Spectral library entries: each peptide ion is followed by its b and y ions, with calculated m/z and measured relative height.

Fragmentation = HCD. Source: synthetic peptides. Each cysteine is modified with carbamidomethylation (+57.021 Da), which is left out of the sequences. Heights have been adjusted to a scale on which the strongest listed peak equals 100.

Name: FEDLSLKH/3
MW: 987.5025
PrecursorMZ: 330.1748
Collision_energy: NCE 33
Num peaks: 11
156.08 100 y1
242.65 4 y4++
277.12 5 b2
284.17 16 y2
299.19 4 y5++
356.70 1 y6++
392.15 7 b3
397.26 7 y3
484.29 25 y4
597.37 3 y5
712.40 2 y6

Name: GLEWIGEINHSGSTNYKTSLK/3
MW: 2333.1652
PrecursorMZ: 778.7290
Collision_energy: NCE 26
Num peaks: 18
147.11 10 y1
171.11 21 b2
300.16 20 b3
347.23 3 y3
486.23 16 b4
576.37 3 y5
593.31 3 y11++
599.32 7 b5
718.86 8 y13++
775.40 8 y14++
839.92 7 y15++
868.43 100 y16++
924.98 49 y17++
1018.02 43 y18++
1082.54 16 y19++
1094.54 5 b20++
1098.58 5 y10
1185.61 8 y11

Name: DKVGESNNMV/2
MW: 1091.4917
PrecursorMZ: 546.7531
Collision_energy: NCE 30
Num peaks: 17
118.09 32 y1
244.13 24 b2
249.13 24 y2
343.20 18 b3
363.17 2 y3
365.67 2 b7++
400.22 3 b4
422.69 37 b8++
477.21 1 y4
488.21 13 b9++
529.26 16 b5
564.24 2 y5
616.29 4 b6
730.34 19 b7
844.38 100 b8
849.38 5 y8
975.42 18 b9

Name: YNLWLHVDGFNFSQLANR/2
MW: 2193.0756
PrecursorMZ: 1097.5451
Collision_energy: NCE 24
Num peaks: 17
360.20 1 y3
391.20 2 b3
577.28 3 b4
690.36 3 b5
752.87 3 y13++
809.41 2 y14++
827.42 3 b6
902.45 3 y15++
926.49 6 b7
949.48 1 y8
958.99 2 y16++
1041.52 5 b8
1098.54 100 b9
1153.57 5 y10
1268.60 5 y11
1367.67 3 y12
1504.73 4 y13

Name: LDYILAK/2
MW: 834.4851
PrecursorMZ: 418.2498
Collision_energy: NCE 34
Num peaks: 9
147.11 42 y1
218.15 73 y2
229.12 39 b2
331.23 89 y3
392.18 88 b3
444.32 33 y4
505.27 21 b4
607.38 81 y5
722.41 100 y6

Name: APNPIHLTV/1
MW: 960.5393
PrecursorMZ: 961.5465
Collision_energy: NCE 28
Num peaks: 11
169.10 2 b2
283.14 6 b3
380.19 7 b4
469.28 50 y4
493.28 20 b5
630.34 64 b6
679.41 53 y6
743.42 100 b7
793.46 16 y7
844.47 28 b8
890.51 6 y8

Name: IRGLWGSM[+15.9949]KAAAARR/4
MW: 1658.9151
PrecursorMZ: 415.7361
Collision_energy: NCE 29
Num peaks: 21
175.12 21 y1
270.19 5 b2
272.67 11 y5++
297.50 11 y8+++
308.19 63 y6++
313.69 21 b5++
326.52 21 y9+++
327.21 11 b3
342.20 16 b6++
345.52 21 y10+++
372.24 89 y7++
385.72 5 b7++
407.55 5 y11+++
440.30 100 b4
445.75 37 y8++
489.27 32 y9++
517.78 68 y10++
610.82 5 y11++
626.38 16 b5
683.40 32 b6
770.43 11 b7

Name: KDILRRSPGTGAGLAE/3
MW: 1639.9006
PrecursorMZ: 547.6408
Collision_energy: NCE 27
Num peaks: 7
148.06 51 y1
219.10 34 y2
626.86 3 b12++
655.37 36 b13++
711.91 100 b14++
747.43 85 b15++
756.91 2 y15++